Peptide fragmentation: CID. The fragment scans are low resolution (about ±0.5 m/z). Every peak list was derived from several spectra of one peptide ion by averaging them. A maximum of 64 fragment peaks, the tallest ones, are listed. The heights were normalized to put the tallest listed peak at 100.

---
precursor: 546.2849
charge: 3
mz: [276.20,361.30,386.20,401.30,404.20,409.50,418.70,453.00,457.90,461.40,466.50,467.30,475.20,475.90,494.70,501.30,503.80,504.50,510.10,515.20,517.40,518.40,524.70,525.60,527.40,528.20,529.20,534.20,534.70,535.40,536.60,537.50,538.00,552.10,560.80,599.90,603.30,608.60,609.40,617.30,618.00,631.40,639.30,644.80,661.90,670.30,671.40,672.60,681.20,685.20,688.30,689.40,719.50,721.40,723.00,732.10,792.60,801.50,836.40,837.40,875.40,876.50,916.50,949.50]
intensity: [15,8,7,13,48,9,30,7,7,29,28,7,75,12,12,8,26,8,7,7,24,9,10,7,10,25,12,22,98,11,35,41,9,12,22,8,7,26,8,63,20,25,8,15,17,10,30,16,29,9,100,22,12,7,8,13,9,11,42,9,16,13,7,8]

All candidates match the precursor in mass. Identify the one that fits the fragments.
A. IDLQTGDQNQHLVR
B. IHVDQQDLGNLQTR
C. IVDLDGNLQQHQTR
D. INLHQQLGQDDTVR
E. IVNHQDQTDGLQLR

Pick B, IHVDQQDLGNLQTR.

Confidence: 99%
Annotation: {"y2": 276.20, "y3": 404.20, "y4": 517.40, "y5": 631.40, "y6": 688.30, "y7": 801.50, "y7^2": 401.30, "y8": 916.50, "y11^2": 644.80, "b6": 721.40, "b6^2": 361.30, "b7": 836.40, "b7^2": 418.70, "b8": 949.50, "b8^2": 475.20, "b9^2": 503.80, "b10^2": 560.80, "b11^2": 617.30, "b13^2": 732.10, "y3-H2O": 386.20, "y6-NH3": 671.40, "b13-H2O^2": 723.00, "y4 iso1": 518.40, "y6-NH3 iso1": 672.60, "y6 iso1": 689.40, "b7 iso1": 837.40}